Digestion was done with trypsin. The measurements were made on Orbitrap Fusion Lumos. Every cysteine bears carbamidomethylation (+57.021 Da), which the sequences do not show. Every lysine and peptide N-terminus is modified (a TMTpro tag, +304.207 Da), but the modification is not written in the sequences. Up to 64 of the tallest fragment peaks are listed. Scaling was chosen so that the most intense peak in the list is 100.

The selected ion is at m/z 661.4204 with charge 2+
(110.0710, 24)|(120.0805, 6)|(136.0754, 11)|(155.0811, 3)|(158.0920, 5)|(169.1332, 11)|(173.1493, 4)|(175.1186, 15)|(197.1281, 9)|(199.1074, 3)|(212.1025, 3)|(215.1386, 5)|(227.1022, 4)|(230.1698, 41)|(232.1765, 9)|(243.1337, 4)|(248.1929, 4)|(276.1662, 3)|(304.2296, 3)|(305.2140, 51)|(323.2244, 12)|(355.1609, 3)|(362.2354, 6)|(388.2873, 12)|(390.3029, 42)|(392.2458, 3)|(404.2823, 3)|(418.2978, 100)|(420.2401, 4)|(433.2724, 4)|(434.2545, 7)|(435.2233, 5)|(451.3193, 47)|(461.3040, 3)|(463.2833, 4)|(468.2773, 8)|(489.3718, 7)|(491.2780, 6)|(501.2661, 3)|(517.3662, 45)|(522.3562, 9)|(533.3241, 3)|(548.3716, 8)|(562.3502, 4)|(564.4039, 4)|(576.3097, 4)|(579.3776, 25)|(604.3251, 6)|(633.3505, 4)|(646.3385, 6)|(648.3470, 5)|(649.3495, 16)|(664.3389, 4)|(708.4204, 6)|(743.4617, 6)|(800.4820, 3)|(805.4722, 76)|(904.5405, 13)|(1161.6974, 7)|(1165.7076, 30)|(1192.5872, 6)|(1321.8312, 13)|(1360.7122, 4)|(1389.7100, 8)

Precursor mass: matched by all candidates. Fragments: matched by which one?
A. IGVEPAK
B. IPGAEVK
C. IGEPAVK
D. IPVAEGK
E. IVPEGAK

Choice E, IVPEGAK.

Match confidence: 0.99
Peak assignments:
- 418.2978: b1+
- 805.4722: y5+
- 305.2140: whole tag
- 451.3193: y1+
- 517.3662: b2+
- 390.3029: a1+
- 579.3776: y3+
- 1321.8312: p+
- 904.5405: y6+
- 169.1332: int(VP-CO)
- 522.3562: y2+
- 197.1281: int(VP)
- 489.3718: a2+
- 708.4204: y4+
- 743.4617: b4+
- 562.3502: y3-NH3+
- 227.1022: int(PE)
- 199.1074: int(PE-CO)
- 355.1609: int(PEGA)
- 800.4820: b5+